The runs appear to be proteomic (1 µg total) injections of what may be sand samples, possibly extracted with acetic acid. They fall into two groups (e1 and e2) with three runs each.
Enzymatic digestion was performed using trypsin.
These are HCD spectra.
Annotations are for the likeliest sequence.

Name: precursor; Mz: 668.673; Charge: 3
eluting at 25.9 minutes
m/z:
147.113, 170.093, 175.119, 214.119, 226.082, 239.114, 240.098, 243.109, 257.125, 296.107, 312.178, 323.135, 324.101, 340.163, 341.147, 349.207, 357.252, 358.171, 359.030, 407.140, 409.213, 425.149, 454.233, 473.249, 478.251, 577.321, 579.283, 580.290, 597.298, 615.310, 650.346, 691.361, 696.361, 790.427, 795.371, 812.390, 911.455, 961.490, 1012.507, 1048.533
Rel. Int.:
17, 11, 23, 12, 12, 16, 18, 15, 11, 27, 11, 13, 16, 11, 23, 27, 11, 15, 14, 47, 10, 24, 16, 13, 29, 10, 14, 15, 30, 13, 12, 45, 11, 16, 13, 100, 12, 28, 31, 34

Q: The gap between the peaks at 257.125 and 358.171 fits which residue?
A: The residue mass of threonine (T) is 101.048, which matches the gap of 101.046.

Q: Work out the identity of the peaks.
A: 147.113: y1, 349.207: y3, 478.251: y4, 577.321: y5, 691.361: y6, 790.427: y7, 961.490: y9, 1048.533: y10, 257.125: b2, 358.171: b3, 615.310: b6, 580.290: y11-NH3++, 239.114: b2-H2O, 240.098: b2-NH3, 340.163: b3-H2O, 341.147: b3-NH3, 454.233: b4-NH3, 597.298: b6-H2O, 696.361: b7-H2O, 214.119: int. VN, 243.109: int. NQ

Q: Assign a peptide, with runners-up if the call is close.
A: QQTLSGVNQSGNVNVETTK, 99%
Likely also present: C[Carbamidomethyl]YTVPENPAER, 2+, precursor 668.30. Ions: 175.119: y1, 324.101: b2, 425.149: b3, 812.390: y7, 911.455: y8, 1012.507: y9